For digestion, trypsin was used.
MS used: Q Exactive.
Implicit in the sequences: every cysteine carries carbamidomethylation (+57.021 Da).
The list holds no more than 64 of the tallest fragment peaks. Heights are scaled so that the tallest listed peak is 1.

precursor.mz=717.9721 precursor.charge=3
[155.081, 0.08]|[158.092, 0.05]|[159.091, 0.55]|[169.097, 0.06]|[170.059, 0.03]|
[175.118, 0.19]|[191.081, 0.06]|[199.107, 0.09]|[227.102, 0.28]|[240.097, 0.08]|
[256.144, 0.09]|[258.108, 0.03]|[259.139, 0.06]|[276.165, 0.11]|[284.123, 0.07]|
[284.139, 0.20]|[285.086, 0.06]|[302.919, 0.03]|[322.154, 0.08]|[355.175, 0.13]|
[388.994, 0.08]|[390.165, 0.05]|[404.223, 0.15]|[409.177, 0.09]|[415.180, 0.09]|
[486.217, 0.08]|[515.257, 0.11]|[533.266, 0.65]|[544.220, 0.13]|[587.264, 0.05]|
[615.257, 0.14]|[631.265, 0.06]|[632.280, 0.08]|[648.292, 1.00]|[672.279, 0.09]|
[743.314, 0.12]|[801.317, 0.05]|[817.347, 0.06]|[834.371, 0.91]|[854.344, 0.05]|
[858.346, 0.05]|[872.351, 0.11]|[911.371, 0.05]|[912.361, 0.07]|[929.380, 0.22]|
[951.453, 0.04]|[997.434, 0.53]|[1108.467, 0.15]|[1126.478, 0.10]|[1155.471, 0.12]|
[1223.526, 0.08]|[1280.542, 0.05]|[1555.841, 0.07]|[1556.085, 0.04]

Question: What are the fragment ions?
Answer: 175.118 is y1; 276.165 is y2; 404.223 is y3; 533.266 is y4; 648.292 is y5; 834.371 is y6; 997.434 is y7; 1126.478 is y8; 1223.526 is y9; 1280.542 is y10; 169.097 is b2; 355.175 is b3; 486.217 is b4; 615.257 is b5; 743.314 is b6; 872.351 is b7; 929.380 is b8; 1155.471 is b10; 158.092 is y1-NH3; 259.139 is y2-NH3; 515.257 is y4-H2O; 631.265 is y5-NH3; 817.347 is y6-NH3; 409.177 is y6-NH3^2+; 1108.467 is y8-H2O; 854.344 is b7-H2O; 911.371 is b8-H2O; 587.264 is a5; 155.081 is internal GP; 199.107 is internal PE-CO; 227.102 is internal PE; 240.097 is internal EQ-H2O; 256.144 is internal PW-CO; 258.108 is internal EQ; 284.123 is internal EGP; 284.139 is internal PW; 390.165 is internal PEY; 415.180 is internal PWM; 544.220 is internal PWME; 672.279 is internal PWMEQ; 801.317 is internal PWMEQE; 159.091 is imm(W)

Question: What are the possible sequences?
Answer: APWMEQEGPEYWDEQTR (confident, 98%)